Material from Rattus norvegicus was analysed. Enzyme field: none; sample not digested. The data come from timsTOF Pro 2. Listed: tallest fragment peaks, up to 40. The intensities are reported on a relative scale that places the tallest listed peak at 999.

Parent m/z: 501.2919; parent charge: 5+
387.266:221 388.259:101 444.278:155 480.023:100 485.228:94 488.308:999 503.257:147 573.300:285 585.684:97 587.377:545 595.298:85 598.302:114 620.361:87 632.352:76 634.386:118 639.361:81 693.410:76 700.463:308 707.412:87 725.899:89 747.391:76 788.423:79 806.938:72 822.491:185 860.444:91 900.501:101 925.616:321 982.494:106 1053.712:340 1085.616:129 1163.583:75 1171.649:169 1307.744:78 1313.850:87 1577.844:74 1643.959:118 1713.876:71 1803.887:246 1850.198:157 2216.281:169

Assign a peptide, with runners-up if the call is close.
SAKSEVKESKDFIKPKLVTVIR, high

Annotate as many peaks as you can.
387.266 -> y3, 485.228 -> b5-H2O, 488.308 -> y4, 503.257 -> b5, 587.377 -> y5, 595.298 -> b11++, 634.386 -> y16+++, 639.361 -> b17+++, 700.463 -> y6, 822.491 -> y14++, 925.616 -> y8, 1053.712 -> y9, 1313.850 -> y11, 1577.844 -> b14, 1643.959 -> y14, 2216.281 -> y19